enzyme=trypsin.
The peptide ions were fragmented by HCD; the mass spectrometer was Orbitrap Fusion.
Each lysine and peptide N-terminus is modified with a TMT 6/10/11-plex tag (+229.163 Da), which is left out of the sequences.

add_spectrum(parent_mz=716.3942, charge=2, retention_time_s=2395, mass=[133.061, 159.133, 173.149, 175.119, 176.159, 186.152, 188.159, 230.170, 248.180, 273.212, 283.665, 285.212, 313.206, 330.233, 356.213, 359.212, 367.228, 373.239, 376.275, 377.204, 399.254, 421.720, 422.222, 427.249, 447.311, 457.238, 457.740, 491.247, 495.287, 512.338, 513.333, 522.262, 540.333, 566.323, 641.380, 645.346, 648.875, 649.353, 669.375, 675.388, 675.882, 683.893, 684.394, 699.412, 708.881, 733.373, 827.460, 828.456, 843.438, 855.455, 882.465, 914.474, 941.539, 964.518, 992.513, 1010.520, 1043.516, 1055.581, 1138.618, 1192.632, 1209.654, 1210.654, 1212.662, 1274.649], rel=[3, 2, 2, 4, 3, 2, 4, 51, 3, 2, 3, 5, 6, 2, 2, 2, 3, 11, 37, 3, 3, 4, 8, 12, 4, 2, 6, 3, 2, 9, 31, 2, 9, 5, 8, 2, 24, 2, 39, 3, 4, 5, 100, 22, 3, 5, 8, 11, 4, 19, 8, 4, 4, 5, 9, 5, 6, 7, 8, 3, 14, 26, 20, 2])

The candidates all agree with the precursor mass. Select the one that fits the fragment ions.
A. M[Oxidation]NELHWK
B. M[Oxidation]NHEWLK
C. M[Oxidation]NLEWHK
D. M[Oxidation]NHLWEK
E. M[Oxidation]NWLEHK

C, which is M[Oxidation]NLEWHK.

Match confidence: 0.99
Peak assignments:
- cleaved tag, 230.170
- y1, 376.275
- b1, 377.204
- b2-CH4SO, 427.249
- b2, 491.247
- y2, 513.333
- b3-CH4SO, 540.333
- b4-CH4SO, 669.375
- prec-CH4SO++, 684.394
- y3, 699.412
- b4, 733.373
- y4, 828.456
- b5-CH4SO, 855.455
- y5, 941.539
- b6-CH4SO, 992.513
- y6, 1055.581